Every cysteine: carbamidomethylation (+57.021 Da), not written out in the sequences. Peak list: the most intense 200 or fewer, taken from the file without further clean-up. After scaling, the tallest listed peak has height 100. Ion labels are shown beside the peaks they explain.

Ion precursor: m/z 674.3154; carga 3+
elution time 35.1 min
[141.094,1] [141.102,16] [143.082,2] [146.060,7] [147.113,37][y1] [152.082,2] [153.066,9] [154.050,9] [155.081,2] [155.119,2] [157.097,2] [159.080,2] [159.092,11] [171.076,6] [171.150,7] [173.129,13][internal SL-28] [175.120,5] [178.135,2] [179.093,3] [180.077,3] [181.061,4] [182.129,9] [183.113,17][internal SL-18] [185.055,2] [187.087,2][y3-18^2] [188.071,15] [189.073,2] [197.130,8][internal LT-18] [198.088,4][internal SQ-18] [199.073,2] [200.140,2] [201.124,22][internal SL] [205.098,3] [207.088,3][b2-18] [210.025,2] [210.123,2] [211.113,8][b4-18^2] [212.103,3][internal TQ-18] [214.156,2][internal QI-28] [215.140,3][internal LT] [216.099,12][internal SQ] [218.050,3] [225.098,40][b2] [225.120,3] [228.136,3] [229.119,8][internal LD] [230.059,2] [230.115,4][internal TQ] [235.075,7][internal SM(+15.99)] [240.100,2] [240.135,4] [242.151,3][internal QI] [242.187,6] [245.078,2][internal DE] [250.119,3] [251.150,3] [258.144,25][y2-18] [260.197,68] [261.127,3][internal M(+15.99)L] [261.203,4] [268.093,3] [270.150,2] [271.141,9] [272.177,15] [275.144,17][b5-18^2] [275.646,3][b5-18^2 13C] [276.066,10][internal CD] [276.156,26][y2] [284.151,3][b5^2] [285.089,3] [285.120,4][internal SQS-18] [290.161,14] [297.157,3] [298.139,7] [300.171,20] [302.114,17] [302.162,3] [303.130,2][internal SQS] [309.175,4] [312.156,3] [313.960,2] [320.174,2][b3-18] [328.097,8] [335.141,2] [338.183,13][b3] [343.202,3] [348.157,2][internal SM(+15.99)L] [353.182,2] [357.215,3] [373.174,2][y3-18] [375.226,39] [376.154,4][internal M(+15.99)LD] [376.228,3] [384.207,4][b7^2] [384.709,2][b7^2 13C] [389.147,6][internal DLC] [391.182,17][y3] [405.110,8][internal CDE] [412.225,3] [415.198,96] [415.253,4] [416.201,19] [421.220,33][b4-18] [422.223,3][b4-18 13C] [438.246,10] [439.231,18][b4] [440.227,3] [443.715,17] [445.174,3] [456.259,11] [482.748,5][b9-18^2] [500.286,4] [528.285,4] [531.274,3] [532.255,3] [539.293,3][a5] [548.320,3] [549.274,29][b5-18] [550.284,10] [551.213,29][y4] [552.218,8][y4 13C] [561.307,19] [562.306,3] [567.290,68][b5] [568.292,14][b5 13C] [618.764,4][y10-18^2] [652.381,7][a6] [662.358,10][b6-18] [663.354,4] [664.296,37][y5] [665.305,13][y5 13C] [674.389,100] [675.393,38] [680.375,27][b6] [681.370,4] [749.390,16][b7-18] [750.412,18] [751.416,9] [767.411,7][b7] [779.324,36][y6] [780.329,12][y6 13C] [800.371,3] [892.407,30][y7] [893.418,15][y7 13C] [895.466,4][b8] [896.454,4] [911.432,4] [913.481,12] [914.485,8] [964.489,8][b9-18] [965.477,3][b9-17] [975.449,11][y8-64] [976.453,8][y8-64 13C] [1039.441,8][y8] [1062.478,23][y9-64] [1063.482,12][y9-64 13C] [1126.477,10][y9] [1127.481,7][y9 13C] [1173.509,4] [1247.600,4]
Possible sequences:
1) HSLTQISQSM(+15.99)LDLCDEK, confident
Molecular formula: C82H137N23O32S2; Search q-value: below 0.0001; Precursor neutral mass: 2019.924 Da; Order not fixed by the main ion series: H1-S2

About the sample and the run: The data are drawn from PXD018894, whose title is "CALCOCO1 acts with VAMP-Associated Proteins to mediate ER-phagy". The specimen is from Homo sapiens. The sample: strain: Flp-In T-REx HEK293; material: cell lysate; genotype: stable expression of EGFP-CALCOCO1; treatment: bait: EGFP-CALCOCO1; extract: GFP immunoprecipitate. The digestion used trypsin. Spectra were acquired by HCD fragmentation; the instrument was Q Exactive.